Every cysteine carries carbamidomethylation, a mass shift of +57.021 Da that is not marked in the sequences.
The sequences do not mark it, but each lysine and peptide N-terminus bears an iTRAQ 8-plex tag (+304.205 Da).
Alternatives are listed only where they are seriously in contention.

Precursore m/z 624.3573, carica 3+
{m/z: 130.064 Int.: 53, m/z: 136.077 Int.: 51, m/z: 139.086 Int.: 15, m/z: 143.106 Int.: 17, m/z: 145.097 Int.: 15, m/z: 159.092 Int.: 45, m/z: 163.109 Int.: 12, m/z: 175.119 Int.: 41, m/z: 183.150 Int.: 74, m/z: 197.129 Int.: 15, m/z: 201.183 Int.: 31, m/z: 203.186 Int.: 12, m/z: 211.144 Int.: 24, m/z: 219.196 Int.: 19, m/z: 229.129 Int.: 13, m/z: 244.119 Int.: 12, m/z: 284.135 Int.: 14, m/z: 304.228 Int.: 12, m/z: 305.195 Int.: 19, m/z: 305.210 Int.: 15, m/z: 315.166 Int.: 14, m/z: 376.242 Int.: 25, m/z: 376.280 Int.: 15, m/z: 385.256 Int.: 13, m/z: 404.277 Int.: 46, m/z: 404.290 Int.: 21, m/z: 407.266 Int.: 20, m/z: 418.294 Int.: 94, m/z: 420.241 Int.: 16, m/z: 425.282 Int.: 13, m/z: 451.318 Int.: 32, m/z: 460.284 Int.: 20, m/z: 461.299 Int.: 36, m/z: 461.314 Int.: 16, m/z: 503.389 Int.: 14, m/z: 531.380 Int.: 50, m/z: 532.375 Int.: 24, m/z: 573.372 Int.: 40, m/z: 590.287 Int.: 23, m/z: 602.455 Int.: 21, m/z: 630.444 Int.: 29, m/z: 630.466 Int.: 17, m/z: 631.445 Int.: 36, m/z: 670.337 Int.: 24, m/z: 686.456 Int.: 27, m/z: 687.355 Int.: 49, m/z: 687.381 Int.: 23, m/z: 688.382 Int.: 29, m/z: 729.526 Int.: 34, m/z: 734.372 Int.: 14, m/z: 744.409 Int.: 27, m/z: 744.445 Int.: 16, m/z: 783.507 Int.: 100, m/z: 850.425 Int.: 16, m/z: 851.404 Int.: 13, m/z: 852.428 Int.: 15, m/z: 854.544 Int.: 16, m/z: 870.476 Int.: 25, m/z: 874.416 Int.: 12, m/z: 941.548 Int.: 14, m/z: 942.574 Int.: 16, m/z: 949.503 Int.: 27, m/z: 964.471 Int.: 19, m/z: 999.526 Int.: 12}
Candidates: {"VGPEGWSAPILTLAR": 0.99}
PTMs: only the fixed ones
Formula: C79[13C]7H139N22[15N]O23
Error: -6.3 ppm
Matched intensity: 27%
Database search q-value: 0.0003
Source protein: RUN and FYVE domain containing 1 (RUFY1, A0ABI7ZLQ9)
Measured neutral mass: 1870.050 Da
Residues the ladder does not order: P3-G5, W6-S7, T12-A14
Identified fragments: 783.51 [y7], 404.28 [b1], 159.09 [imm W], 175.12 [y1], 573.37 [y5], 461.30 [b2], 686.46 [y6], 744.41 [b5], 460.28 [y4], 854.54 [y8], 305.21 [intact tag], 376.28 [a1], 229.13 [y2-17], 999.53 [b7-18]

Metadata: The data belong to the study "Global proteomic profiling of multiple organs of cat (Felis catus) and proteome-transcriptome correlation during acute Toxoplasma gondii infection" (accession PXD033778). Organism of origin: Felis catus. The sample: time: 7 days post-infection. Digestion was done with trypsin. These spectra were measured on TripleTOF 5600.